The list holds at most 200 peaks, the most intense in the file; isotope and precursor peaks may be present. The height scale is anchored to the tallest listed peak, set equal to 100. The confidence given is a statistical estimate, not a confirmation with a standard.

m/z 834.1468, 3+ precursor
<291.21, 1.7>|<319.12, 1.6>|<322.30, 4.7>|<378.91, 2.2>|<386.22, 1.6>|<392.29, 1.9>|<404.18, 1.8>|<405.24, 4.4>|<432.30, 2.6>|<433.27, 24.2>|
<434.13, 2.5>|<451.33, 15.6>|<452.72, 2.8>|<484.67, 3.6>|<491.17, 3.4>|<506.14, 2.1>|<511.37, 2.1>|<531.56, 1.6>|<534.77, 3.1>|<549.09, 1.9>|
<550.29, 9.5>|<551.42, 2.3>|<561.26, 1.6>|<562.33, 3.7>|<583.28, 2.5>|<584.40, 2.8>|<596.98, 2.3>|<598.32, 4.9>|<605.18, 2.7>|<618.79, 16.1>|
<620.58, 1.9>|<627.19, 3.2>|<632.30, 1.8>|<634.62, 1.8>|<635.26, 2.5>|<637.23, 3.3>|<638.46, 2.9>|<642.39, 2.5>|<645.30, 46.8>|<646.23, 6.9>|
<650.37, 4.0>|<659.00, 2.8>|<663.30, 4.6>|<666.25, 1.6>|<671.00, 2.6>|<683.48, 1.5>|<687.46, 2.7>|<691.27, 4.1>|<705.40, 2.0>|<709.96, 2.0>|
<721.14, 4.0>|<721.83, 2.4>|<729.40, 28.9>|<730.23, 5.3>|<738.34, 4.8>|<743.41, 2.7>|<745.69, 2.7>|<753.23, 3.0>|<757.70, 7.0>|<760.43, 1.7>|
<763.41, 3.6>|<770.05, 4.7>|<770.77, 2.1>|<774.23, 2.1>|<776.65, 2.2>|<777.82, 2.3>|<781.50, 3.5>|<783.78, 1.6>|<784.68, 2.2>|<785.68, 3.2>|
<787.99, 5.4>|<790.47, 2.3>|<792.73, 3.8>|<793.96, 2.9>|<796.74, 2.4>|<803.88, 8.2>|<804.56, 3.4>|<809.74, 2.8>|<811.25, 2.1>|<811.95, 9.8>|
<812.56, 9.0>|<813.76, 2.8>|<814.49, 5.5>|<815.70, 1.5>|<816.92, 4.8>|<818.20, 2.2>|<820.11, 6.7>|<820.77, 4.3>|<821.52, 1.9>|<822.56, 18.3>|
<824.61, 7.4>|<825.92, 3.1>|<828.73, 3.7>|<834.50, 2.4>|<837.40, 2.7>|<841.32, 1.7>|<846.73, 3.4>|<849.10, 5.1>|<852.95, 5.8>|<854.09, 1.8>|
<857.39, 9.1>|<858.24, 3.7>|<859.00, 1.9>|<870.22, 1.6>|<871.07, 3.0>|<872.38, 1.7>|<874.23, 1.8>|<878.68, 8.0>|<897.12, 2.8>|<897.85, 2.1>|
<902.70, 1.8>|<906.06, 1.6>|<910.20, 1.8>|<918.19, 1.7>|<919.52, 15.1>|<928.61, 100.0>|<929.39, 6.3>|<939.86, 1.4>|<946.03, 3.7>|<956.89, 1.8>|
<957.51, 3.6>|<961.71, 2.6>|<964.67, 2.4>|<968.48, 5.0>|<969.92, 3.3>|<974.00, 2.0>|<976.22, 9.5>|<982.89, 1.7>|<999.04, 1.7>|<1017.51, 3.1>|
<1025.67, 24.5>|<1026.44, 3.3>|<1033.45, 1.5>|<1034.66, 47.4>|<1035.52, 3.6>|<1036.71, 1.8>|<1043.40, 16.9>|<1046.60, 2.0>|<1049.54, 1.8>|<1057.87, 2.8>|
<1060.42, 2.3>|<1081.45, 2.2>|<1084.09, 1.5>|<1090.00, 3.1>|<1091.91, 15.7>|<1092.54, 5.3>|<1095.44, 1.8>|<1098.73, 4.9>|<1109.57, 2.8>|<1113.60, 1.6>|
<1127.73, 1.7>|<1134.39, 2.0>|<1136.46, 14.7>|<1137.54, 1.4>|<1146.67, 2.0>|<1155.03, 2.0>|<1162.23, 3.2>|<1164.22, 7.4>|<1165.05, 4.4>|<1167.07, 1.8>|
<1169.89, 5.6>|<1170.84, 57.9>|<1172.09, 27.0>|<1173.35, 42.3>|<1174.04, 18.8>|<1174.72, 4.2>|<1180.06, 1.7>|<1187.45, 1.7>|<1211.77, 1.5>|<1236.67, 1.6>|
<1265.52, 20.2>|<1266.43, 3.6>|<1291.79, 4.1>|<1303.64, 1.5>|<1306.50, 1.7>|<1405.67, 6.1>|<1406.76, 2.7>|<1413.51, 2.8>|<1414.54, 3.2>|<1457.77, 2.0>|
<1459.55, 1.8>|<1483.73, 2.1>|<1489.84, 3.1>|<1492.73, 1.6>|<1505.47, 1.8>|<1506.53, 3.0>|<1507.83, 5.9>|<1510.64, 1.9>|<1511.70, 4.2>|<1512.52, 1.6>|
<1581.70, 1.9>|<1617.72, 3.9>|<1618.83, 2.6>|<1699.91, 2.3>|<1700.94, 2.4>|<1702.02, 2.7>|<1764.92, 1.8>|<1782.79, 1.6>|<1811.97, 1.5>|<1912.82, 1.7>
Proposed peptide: [TMTpro]-QPDPDADK[TMTpro]FSQLVK[TMTpro]
Match confidence: almost certain
Chemical formula: C94[13C]21H185N21[15N]6O33
Precursor mass error: +1.2 ppm
Intensity explained: 36%
Bonds covered: 7 of 13
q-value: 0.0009
Protein match: Protein prune homolog 2 (PRUNE2, Q8WUY3)
Residues: 1914-1927
Taxon: Homo sapiens
Neutral mass: 2499.419 Da
Stretches of unproven order: P2-D3, P4-D5, A6-D7, K8-F9, S10-L12
Labelled peaks:
451.33,y1
550.29,y2
878.68,y5
822.56,y9^2
1034.66,y13^2
433.27,b1
645.30,b3
857.39,b5
1043.40,b7
811.95,b9^2
976.22,b12^2
405.24,a1
729.40,y7^2 or b8-H2O^2
919.52,b11^2 or y11-H2O^2
928.61,y11^2 or b6
1025.67,y6 or b13^2
434.13,b1 iso1
551.42,y2 iso1
646.23,b3 iso1
858.24,b5 iso1

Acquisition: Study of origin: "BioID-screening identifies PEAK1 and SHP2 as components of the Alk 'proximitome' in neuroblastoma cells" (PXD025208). The sample was taken from Homo sapiens. Sample details: strain: neuroblastoma cell line expressing inducible ALK-BirA*; material: cells; extract: streptavidin pull-down of biotinylated proteins. enzyme=trypsin. Measured on Orbitrap Fusion Lumos (CID). Fragment masses are of low resolution, good to about 0.5 m/z.